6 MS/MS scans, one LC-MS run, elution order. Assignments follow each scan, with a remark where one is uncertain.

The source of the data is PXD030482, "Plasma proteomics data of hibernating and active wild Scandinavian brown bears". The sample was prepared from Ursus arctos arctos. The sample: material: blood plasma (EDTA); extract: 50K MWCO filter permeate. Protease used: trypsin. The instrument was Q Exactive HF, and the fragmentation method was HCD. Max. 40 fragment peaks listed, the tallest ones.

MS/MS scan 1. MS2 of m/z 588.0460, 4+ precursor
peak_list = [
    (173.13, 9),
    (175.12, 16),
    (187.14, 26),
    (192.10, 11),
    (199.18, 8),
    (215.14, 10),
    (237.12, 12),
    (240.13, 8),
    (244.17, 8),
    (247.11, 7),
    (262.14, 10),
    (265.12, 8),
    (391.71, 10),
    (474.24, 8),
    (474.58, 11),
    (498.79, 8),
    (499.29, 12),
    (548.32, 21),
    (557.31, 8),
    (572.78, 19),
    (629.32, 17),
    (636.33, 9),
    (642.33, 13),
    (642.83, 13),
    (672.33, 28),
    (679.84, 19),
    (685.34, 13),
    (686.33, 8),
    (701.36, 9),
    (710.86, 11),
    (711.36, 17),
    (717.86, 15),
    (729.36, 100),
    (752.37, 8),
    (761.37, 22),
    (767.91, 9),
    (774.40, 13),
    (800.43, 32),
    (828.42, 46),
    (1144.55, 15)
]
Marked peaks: b7 = 729.36; b8 = 828.42; a8 = 800.43; b6 = 672.33; int(TL-CO) = 187.14; y12++ = 761.37; y9++ = 572.78; y11++ = 679.84; y10++ = 629.32; y9 = 1144.55; int(YT-CO) = 237.12; int(TL) = 215.14; y2 = 262.14; a7 = 701.36; y5 = 686.33; int(YT) = 265.12; y12-H2O++ = 752.37; b5 = 557.31; int(YT-H2O) = 247.11
Top hit: LRTEGDGVYTLNSEKHWTN(+0.98)K (moderate, 70%); else LRTEGDGVYTLN(+0.98)SEKHWTNK (very weak, 10%)

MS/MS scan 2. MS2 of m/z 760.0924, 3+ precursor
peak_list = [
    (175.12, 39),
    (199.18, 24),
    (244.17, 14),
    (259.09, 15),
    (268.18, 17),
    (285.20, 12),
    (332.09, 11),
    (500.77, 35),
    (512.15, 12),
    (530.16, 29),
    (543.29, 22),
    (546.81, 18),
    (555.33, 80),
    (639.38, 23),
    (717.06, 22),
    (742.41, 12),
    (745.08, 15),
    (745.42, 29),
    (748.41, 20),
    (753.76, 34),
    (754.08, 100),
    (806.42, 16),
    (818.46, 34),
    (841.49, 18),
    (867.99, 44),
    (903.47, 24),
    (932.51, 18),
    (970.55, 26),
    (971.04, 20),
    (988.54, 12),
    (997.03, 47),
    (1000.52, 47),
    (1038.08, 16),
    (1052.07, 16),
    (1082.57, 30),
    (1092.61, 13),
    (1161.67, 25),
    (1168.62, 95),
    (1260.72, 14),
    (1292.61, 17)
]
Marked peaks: p-NH3+++ = 754.08; y12 = 1168.62; b9++ = 555.33; y19++ = 997.03; y10 = 1000.52; y17++ = 867.99; y1 = 175.12; y10++ = 500.77; y16++ = 818.46; p-H2O+++ = 753.76; b19++ = 970.55; y9 = 903.47; b11++ = 639.38; b4 = 543.29; y20+++ = 717.06; b15++ = 841.49; b9-NH3++ = 546.81; y18++ = 932.51; b2-NH3 = 268.18; b20++ = 1052.07; y8 = 806.42; int(EE) = 259.09; b11-NH3 = 1260.72; b9-NH3 = 1092.61; b2 = 285.20
Top hit: KREEVPTLRPAPPPISGGGYR at M+1 (very strong, 99%)
Calculated mass: 2276.2389 Da; Intensity explained: 74%; Protein match: Fibrinogen beta chain (FGB, A0A8M1FDK5); Order not fixed by the main ion series: P6-R9, P10-A11, P14-I15, S16-G19

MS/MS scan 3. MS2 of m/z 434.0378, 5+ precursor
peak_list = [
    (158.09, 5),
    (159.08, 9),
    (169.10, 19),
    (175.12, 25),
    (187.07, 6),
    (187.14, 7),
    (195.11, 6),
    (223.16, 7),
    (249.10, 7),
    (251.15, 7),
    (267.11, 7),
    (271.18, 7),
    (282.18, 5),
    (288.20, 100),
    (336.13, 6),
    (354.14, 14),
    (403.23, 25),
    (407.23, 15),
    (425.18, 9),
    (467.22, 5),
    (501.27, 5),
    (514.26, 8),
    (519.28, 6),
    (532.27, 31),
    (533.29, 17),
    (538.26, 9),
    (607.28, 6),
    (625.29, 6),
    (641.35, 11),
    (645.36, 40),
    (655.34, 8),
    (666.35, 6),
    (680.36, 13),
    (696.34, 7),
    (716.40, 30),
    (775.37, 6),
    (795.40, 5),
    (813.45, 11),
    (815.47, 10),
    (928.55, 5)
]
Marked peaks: y2 = 288.20; y5 = 645.36; y4 = 532.27; y6 = 716.40; y1 = 175.12; y3 = 403.23; int(PA) = 169.10; y7++ = 407.23; int(SEH) = 354.14; y7 = 813.45; b5 = 538.26; b2 = 159.08; b4 = 425.18; y4-H2O = 514.26; int(EH-H2O) = 249.10; int(HL) = 251.15; b7 = 696.34; y2-NH3 = 271.18; int(HL-CO) = 223.16; int(EH) = 267.11; int(SEH-H2O) = 336.13; b6-H2O = 607.28; b6 = 625.29; y1-NH3 = 158.09; int(SEHL) = 467.22; int(PAL) = 282.18
Top hit: ASEHLSALSEKAKPALEDLR at M+1 (very strong, 99%)
Calculated mass: 2164.1488 Da; Intensity explained: 79%; Protein match: Apolipoprotein A-I (APOA1, A0A452S0P0); Order not fixed by the main ion series: A1-S2, E3-H4, L8-K13

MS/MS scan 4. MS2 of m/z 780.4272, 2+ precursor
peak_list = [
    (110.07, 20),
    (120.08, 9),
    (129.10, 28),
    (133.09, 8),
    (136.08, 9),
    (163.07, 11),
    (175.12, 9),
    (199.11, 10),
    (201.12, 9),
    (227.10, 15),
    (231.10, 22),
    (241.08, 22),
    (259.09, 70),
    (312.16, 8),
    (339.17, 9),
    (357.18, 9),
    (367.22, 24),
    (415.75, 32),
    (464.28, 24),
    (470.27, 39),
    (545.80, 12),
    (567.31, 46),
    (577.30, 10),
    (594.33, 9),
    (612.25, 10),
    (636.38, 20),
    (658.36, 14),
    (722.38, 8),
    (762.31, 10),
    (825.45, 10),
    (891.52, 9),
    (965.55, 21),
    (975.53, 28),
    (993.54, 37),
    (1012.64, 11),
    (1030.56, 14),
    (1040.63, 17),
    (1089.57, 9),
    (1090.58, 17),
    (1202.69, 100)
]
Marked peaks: y12 = 1202.69; b2 = 259.09; y6 = 567.31; y5 = 470.27; b9 = 993.54; b9-H2O = 975.53; b2-H2O = 241.08; a2 = 231.10; a9 = 965.55; int(PTLRPA) = 636.38; b10++ = 545.80; y2 = 163.07; b7 = 825.45; int(PT) = 199.11; int(IS) = 201.12; b11++ = 594.33
Top hit: EEVPTLRPAPPPISG (very strong, 99%)
Calculated mass: 1558.8355 Da; Intensity explained: 58%; Protein match: Fibrinogen beta chain (FGB, A0A8M1FDK5); Order not fixed by the main ion series: P4-R7, P8-A9, P12-I13, S14-G15

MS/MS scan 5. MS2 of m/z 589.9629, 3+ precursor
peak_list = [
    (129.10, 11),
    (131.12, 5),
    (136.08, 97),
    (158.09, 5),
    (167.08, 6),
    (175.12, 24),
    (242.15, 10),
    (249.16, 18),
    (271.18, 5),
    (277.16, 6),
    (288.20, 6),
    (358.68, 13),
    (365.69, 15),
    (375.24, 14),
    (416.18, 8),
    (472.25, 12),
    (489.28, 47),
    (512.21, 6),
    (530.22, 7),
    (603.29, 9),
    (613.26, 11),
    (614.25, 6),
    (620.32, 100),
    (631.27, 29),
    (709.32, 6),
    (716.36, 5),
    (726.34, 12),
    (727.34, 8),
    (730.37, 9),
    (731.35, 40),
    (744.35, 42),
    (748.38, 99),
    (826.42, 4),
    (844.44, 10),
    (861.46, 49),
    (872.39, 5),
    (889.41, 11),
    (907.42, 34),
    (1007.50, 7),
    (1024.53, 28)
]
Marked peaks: y5 = 620.32; y6 = 748.38; immonium Y = 136.08; y7 = 861.46; y4 = 489.28; b7 = 744.35; y6-NH3 = 731.35; b8 = 907.42; b6 = 631.27; y8 = 1024.53; y1 = 175.12; int(LY-CO) = 249.16; y6-H2O++ = 365.69; y3 = 375.24; y4-NH3 = 472.25; b7-H2O = 726.34; b8-H2O = 889.41; b6-H2O = 613.26; y7-NH3 = 844.44; int(LQ) = 242.15; y6-H2O = 730.37; y5-NH3 = 603.29; b4 = 416.18; b5 = 530.22; y8-NH3 = 1007.50; int(LY) = 277.16; y2 = 288.20; b5-H2O = 512.21; y1-NH3 = 158.09; y2-NH3 = 271.18; a7 = 716.36
Top hit: DN(+0.98)GKNTLYLQMNSLR (strong, 90%)
Calculated mass: 1766.8621 Da; Intensity explained: 92%; Order not fixed by the main ion series: D1-K4

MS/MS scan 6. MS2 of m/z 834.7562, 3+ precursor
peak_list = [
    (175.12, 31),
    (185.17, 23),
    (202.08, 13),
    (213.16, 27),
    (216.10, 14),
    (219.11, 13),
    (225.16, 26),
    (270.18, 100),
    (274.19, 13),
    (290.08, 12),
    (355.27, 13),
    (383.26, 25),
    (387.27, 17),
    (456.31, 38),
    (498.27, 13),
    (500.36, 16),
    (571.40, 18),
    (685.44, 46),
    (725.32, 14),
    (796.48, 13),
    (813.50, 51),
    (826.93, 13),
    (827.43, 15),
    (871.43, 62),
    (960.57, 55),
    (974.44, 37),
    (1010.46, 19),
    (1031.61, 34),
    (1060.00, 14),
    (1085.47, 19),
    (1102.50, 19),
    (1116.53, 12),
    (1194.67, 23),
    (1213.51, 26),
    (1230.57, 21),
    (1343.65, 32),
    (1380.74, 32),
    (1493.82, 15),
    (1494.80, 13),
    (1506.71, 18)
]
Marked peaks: y8 = 960.57; y7 = 813.50; y6 = 685.44; y9 = 1031.61; y12 = 1380.74; y1 = 175.12; y10 = 1194.67; y5 = 571.40; y3 = 387.27; y4 = 500.36; y13 = 1493.82; b2 = 202.08; y2 = 274.19
Top hit: SNC(+57.02)ELFEKLGEYAFQNALLVR at M+1 (very strong, 98%)
Calculated mass: 2500.2420 Da; Intensity explained: 36%; Order not fixed by the main ion series: S1-N2, C3-K8, G10-E11